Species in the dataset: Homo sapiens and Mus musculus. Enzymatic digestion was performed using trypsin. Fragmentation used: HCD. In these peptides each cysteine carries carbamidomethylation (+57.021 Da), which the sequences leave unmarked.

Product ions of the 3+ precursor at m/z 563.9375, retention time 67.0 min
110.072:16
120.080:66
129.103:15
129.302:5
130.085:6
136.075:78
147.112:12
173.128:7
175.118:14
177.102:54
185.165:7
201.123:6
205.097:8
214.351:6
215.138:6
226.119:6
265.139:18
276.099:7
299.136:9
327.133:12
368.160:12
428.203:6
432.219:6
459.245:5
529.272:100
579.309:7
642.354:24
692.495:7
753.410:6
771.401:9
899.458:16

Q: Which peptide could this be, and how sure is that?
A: GFYYLM(ox)QELPQER
Posterior probability: 99%
Not ruled out: none in contention

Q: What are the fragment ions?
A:
ion	m/z
imm. F	120.08
imm. Y	136.08
y1	175.12
a2	177.10
b2	205.10
internal PQ	226.12
y4²⁺	265.14
internal M(ox)Q	276.10
internal YY-CO	299.14
internal YY	327.13
b3	368.16
y3	432.22
y4	529.27
y5	642.35
y6	771.40
y7	899.46

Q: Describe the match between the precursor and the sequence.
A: Since the calculated m/z is 563.9362, the error works out to +2.3 ppm.